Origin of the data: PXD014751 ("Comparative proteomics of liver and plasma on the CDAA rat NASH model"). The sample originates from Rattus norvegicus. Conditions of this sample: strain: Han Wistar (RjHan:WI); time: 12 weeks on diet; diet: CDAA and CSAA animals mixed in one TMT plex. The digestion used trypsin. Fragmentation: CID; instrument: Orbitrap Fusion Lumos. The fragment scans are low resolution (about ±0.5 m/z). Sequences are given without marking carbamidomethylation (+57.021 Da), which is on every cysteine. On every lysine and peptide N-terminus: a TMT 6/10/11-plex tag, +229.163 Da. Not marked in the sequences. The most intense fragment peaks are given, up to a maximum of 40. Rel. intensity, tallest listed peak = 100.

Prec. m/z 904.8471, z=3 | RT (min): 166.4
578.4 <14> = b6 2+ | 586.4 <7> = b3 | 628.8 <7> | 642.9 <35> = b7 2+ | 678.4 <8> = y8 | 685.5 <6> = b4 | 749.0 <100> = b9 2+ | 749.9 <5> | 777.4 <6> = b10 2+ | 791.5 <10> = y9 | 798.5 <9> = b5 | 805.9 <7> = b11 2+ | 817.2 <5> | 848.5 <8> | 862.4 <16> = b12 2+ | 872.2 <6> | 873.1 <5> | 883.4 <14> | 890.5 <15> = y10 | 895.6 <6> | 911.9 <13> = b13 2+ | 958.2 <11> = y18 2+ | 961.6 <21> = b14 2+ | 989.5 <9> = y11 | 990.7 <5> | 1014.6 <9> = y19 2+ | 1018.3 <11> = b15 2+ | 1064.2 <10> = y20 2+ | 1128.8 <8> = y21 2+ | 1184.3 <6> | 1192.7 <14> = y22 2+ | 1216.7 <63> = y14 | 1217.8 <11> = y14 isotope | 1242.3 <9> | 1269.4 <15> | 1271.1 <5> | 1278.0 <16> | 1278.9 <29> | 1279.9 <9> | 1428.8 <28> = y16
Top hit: VQEVLKEPDGGLVVLSGGGTSGR
P(correct): 0.99
PTMs: only the fixed ones
Chemical formula: C112[13C]8H204N30[15N]2O38
Monoisotopic mass: 2711.5223 Da
Bond coverage: 14 of 22
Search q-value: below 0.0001
Source protein: Glucokinase regulatory protein (Gckr, Q07071)
Species: Rattus norvegicus
Precursor neutral mass: 2711.519 Da